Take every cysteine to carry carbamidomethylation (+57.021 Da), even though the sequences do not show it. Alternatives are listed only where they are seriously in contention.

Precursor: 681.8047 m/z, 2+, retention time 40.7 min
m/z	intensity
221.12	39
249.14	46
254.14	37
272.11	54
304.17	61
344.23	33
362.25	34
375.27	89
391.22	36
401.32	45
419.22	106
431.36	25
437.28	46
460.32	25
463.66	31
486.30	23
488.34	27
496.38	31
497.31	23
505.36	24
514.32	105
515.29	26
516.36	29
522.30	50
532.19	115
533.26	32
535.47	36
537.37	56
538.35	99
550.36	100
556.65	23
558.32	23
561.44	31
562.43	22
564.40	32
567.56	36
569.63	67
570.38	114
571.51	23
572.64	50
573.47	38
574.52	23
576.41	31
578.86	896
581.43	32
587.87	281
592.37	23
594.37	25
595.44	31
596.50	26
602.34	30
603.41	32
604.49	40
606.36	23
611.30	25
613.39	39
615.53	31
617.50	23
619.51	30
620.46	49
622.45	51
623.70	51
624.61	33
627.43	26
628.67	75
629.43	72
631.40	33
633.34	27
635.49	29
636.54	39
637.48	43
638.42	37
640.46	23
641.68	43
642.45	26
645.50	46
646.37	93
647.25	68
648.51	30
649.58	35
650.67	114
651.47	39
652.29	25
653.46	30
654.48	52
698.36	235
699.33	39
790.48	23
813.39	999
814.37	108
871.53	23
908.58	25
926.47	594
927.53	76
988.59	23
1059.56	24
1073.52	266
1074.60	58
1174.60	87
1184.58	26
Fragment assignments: 304.17 (y2 +ER) | 375.27 (y3 +A) | 538.35 (y4 +Y) | 698.36 (y5 +C) | 813.39 (y6 +D) | 926.47 (y7 +L) | 1073.52 (y8 +F) | 1174.60 (y9 +T) | 587.87 (y9++) | 437.28 (b4) | 550.36 (b5 +L) | 1059.56 (b9) | 578.86 (y9-H2O++) | 272.11 (b3-H2O) | 419.22 (b4-H2O) | 532.19 (b5-H2O) | 533.26 (b5-H2O 13C) | 699.33 (y5 13C) | 814.37 (y6 13C) | 927.53 (y7 13C) | 1074.60 (y8 13C)
Possible identities:
1. TSTFLDCYAER: high
Modifications: only the fixed ones; Molecular formula: C58H87N15O21S; Monoisotopic mass: 1361.5922 Da; Cleavages seen: 8 of 10; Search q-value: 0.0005; Precursor neutral mass: 1361.595 Da; Residues whose order the peaks leave open: T1-S2, E10-R11

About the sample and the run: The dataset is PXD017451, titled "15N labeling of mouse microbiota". Sample details: organism: Mus musculus gut microbiota; material: stool; treatment: 15N-labelled diet; mixture: labelled sample plus unlabelled day 0 reference. Digestion of the proteins employed trypsin. Run on LTQ Orbitrap Elite, fragmented with CID. Expect fragment mass errors of up to 0.5 m/z.